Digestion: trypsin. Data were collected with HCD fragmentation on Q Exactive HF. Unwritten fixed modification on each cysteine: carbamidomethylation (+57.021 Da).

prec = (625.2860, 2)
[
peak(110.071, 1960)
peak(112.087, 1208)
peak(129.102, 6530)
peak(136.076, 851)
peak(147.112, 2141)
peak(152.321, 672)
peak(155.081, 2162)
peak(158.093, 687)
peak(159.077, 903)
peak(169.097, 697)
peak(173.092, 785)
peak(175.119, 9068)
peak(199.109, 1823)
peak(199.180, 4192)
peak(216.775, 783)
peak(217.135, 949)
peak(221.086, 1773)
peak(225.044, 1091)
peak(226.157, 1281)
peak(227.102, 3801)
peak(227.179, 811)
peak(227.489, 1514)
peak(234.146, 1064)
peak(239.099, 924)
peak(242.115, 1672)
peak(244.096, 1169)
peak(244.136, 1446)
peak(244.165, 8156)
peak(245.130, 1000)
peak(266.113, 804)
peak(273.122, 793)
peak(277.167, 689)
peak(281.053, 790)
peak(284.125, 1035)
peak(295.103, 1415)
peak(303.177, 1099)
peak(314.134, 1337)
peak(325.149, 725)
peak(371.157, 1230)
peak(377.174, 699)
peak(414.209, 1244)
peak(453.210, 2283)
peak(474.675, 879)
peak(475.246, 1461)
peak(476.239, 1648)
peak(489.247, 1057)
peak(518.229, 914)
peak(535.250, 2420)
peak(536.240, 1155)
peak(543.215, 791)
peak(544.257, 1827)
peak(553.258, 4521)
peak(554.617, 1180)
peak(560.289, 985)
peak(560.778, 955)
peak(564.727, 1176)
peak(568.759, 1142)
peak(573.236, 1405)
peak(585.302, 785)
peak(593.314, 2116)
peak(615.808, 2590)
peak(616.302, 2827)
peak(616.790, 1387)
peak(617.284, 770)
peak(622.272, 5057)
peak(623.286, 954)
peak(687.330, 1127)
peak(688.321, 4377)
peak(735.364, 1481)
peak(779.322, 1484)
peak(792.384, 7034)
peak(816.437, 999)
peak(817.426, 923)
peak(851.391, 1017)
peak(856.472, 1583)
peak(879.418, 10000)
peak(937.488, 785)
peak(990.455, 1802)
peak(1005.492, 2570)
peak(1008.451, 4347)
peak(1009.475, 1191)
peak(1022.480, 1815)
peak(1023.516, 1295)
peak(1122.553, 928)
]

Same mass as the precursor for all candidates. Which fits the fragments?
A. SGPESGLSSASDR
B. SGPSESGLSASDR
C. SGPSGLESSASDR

It's A: SGPESGLSSASDR. Per candidate, the matched b and y ions number 11 for A, 7 for B and 7 for C.

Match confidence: 99%
Fragment ions: 112.087 [immonium R-NH3] | 158.093 [y1-NH3] | 175.119 [y1] | 242.115 [b3] | 266.113 [int GPE-H2O] | 273.122 [y2-NH3] | 284.125 [int GPE] | 314.134 [int PES] | 371.157 [b4] | 377.174 [y3] | 518.229 [y5-NH3] | 535.250 [y5] | 544.257 [y11-H2O++] | 553.258 [y11++] | 622.272 [y6] | 735.364 [y7] | 792.384 [y8] | 879.418 [y9] | 990.455 [y10-H2O] | 1008.451 [y10]